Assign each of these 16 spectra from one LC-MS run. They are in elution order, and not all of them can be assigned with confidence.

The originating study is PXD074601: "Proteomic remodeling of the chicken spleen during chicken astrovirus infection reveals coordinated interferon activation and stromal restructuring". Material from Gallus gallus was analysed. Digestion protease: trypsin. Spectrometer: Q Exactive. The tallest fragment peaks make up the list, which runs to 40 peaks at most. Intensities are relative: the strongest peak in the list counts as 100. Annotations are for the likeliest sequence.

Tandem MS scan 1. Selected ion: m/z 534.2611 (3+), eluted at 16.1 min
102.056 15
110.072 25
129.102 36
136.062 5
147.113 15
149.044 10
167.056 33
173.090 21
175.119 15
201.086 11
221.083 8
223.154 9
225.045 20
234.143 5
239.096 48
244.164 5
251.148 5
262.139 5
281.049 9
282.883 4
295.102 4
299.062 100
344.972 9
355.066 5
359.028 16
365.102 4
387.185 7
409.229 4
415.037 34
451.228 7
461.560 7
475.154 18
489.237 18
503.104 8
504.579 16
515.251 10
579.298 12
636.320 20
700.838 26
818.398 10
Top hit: none found
Precursor neutral mass: 1599.761 Da

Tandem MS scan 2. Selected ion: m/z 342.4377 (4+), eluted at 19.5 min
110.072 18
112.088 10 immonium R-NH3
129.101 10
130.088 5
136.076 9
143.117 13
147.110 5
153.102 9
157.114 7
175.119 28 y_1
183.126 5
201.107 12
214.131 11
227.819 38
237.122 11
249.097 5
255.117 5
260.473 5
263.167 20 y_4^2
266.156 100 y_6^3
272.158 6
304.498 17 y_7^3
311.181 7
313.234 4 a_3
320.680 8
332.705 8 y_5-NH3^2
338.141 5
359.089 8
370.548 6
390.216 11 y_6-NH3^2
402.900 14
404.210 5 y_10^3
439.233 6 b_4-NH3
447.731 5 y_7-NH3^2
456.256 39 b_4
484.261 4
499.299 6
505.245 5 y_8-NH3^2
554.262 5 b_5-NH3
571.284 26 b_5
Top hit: RALDDDRPPRR
Estimated confidence: toss-up
Alternatives: RGLDEDRPPRR - long shot
The evidence is split between these peptides.
Precursor neutral mass: 1365.722 Da

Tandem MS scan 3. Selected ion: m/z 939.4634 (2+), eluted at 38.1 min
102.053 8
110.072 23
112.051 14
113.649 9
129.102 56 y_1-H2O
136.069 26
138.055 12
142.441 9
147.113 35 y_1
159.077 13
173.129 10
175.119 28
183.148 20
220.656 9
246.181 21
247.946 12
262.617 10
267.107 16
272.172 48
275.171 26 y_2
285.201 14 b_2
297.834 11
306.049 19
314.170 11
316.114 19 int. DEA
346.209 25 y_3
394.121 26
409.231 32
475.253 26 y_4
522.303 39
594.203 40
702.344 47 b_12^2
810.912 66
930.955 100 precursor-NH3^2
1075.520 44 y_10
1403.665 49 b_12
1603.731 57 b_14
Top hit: RKPEYEPSLSTDEAQK
Estimated confidence: very likely
Calculated monoisotopic mass: 1876.9167 Da | Protein match: ADP-ribosylation factor GTPase-activating protein 3 (ARFGAP3, A0A8V0YLF1) | Taxon: Gallus gallus | Precursor neutral mass: 1876.912 Da | Order not shown by the fragments: R1-K2, P3-E6, P7-D12

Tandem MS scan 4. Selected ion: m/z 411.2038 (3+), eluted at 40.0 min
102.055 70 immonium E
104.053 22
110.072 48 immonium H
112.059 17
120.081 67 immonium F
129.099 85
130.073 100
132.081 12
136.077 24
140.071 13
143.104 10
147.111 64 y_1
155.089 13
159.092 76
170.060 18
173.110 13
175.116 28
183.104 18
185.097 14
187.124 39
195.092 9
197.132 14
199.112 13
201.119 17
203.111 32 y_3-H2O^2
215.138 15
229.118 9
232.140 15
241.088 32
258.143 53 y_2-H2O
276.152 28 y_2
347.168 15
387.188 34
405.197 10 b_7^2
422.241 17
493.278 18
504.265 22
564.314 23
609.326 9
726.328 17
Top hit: TEELAHQFEK
Estimated confidence: long shot
Precursor neutral mass: 1230.590 Da

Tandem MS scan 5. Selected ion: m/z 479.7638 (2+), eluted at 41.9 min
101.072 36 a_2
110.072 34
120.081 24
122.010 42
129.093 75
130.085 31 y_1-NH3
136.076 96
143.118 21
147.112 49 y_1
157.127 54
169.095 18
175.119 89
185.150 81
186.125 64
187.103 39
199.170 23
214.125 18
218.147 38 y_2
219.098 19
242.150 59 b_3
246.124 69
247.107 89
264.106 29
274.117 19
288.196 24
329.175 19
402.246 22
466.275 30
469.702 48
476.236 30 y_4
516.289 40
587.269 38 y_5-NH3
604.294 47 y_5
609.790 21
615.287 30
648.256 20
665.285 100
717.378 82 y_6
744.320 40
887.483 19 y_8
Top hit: AGLLQEEAK
Estimated confidence: very likely
Calculated monoisotopic mass: 957.5131 Da | Protein match: Laminin subunit beta-1 (LAMB1, A0A8V0Y380) | Taxon: Gallus gallus | Precursor neutral mass: 957.513 Da | Order not shown by the fragments: G2-L3

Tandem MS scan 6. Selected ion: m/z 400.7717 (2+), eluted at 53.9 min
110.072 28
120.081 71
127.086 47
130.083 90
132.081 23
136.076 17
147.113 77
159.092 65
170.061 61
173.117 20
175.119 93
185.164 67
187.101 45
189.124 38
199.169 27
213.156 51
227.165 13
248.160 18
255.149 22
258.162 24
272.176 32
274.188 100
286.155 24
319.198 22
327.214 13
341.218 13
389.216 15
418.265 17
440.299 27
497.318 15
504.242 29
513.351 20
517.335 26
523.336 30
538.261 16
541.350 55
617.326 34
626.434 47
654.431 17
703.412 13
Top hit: no peptide assigned
Precursor neutral mass: 799.529 Da

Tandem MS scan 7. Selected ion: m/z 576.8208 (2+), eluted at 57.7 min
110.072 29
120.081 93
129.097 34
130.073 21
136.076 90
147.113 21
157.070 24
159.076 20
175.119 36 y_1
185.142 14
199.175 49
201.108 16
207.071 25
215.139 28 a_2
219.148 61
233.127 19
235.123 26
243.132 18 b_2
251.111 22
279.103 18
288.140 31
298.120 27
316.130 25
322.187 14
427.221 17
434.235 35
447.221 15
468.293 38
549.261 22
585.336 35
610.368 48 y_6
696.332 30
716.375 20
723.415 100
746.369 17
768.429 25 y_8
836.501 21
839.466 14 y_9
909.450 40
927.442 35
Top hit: ELAASAPPGLAR
Estimated confidence: likely
Precursor neutral mass: 1151.627 Da

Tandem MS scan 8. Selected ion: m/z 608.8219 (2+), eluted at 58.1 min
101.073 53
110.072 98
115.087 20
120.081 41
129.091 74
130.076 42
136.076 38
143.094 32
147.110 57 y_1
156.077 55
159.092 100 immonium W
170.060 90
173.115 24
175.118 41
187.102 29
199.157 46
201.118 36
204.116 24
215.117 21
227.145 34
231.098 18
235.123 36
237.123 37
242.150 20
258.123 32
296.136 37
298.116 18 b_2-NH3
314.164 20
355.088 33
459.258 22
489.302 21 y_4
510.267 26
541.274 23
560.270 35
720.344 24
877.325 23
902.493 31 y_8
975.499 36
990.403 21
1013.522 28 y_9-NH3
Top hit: WQDAQVTLQK
Estimated confidence: long shot
Alternatives: AAVTEEIQEVK - long shot
The evidence is split between these peptides.
Precursor neutral mass: 1215.629 Da

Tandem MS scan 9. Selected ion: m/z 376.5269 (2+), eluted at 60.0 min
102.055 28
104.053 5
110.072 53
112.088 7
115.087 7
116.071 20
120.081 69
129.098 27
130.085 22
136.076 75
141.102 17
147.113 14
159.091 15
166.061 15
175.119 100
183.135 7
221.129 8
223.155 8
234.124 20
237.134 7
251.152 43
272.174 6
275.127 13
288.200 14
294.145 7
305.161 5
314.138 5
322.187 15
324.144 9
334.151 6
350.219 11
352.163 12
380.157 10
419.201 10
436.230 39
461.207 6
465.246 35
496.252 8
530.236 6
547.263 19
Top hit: unassigned
Precursor neutral mass: 751.039 Da

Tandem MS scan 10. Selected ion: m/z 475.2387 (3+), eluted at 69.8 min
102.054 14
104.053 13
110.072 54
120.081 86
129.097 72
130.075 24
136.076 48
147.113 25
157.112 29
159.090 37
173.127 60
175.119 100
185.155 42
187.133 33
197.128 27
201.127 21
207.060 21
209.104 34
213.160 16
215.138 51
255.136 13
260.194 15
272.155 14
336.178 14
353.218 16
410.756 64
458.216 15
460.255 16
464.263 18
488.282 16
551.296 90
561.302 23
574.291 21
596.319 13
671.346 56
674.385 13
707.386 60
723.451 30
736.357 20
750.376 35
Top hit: unknown
Precursor neutral mass: 1422.694 Da

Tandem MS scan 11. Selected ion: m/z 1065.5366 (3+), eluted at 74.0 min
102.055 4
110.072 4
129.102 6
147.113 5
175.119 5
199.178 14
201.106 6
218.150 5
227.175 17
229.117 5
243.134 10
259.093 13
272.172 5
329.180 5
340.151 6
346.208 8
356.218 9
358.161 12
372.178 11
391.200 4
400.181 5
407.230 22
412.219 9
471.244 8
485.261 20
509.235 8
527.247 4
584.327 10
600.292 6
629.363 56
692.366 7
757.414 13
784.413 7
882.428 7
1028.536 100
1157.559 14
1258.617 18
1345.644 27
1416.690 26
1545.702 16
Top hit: not identified
Precursor neutral mass: 3193.588 Da

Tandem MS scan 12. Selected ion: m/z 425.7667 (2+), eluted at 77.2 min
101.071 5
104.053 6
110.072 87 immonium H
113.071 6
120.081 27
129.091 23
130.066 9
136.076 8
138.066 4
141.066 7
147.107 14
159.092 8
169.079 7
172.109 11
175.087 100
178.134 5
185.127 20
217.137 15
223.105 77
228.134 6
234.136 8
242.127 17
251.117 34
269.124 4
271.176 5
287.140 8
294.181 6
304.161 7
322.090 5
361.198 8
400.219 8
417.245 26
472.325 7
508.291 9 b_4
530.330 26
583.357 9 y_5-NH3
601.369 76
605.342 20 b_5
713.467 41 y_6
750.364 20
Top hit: HIRTPVK
Estimated confidence: toss-up
Precursor neutral mass: 849.519 Da

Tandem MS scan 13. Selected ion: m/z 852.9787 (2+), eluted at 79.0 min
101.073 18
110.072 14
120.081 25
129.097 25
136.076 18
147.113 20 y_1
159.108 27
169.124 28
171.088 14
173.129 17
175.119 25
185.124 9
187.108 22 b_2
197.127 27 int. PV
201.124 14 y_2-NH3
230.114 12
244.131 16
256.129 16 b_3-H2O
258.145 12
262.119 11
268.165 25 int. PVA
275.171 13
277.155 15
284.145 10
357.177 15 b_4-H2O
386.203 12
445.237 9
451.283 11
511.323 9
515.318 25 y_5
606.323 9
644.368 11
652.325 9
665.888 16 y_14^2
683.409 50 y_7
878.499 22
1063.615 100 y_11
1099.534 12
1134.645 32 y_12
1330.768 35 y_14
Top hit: SVSTPVAPSPVPAPSLAK
Estimated confidence: very likely
Calculated monoisotopic mass: 1703.9458 Da | Protein match: Microspherule protein 1 (MCRS1, A0A1L1RIR0) | Taxon: Gallus gallus | Precursor neutral mass: 1703.943 Da | Order not shown by the fragments: S1-V2, S3-T4, P5-V6, P8-V11, P12-A13, P14-A17

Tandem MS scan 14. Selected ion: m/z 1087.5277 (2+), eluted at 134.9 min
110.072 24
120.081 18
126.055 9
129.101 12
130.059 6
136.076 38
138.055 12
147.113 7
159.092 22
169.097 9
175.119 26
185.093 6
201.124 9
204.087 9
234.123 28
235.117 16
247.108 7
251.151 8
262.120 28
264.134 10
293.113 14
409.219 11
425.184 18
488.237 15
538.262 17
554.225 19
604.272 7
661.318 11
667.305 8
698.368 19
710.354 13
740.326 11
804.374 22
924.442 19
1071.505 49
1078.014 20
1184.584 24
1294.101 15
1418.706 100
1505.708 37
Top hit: unidentified
Precursor neutral mass: 2173.041 Da

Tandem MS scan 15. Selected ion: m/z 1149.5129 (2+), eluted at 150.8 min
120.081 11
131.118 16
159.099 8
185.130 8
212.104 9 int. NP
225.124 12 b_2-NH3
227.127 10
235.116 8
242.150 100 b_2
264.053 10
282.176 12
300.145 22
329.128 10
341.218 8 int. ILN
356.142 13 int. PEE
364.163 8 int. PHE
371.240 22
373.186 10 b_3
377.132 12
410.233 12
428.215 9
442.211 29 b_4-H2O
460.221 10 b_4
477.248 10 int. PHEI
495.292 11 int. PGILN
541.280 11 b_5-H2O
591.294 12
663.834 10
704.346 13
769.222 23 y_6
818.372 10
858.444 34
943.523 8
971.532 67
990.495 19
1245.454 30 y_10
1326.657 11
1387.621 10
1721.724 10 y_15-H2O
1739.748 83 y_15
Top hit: LQMSVPGILNPHEIPEEMC[Methylthio]D
Estimated confidence: very likely
Calculated monoisotopic mass: 2297.0200 Da | Protein match: Exportin-1 (XPO1, A0A1D5P8H7) | Taxon: Gallus gallus | Precursor neutral mass: 2297.011 Da | Order not shown by the fragments: L1-Q2, P6-N10, P11-I14, P15-D20

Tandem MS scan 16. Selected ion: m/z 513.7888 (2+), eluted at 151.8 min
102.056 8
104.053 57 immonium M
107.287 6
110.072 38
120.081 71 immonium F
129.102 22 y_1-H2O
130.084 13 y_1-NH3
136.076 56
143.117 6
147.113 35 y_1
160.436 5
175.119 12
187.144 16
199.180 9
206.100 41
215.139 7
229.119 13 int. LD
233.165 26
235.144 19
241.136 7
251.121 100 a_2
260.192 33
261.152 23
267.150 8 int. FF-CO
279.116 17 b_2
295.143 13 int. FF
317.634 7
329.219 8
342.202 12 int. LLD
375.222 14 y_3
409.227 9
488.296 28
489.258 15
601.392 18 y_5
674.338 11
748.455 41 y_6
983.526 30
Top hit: MFFLLDIK
Estimated confidence: likely
Precursor neutral mass: 1025.563 Da